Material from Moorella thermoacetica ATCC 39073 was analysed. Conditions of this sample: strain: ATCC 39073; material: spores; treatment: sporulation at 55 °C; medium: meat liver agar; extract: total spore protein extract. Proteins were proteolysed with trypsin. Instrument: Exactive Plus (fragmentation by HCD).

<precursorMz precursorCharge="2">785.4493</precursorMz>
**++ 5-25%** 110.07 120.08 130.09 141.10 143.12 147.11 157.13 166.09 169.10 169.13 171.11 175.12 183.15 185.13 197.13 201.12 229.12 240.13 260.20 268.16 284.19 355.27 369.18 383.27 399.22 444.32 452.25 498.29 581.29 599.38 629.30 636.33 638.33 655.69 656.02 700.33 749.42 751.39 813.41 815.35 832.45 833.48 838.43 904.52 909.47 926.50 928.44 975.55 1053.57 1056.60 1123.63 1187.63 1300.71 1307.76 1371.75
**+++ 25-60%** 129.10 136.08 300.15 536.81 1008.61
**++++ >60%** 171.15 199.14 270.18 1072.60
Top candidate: VVALDPAAEM[+15.9949]LAILK (confident)
Elemental formula: C71H124N16O21S | Calculated monoisotopic mass: 1568.8848 Da | Error: -0.5 ppm | Precursor neutral mass: 1568.884 Da | Order taken from the database: E9-L11, A12-I13
Fragment annotation: 129.10 is y1-H2O, 130.09 is y1-NH3, 141.10 is PA-CO internal, 143.12 is VA-CO internal, 147.11 is y1, 157.13 is AL-CO internal, 169.10 is PA internal, 171.11 is VA internal, 171.15 is a2, 185.13 is AL internal, 199.14 is b2, 201.12 is LD-CO internal, 229.12 is LD internal, 240.13 is PAA internal, 260.20 is y2, 270.18 is b3, 284.19 is VAL internal, 300.15 is ALD internal, 355.27 is y3-H2O, 369.18 is PAAE internal, 383.27 is b4, 399.22 is VALD internal, 444.32 is y4, 498.29 is b5, 536.81 is y10²⁺, 629.30 is PAAEM[+15.9949]L internal, 833.48 is y7, 904.52 is y8, 975.55 is y9, 1008.61 is y10-CH4SO, 1072.60 is y10, 1123.63 is y11-CH4SO, 1187.63 is y11, 1300.71 is y12, 1307.76 is y13-CH4SO, 1371.75 is y13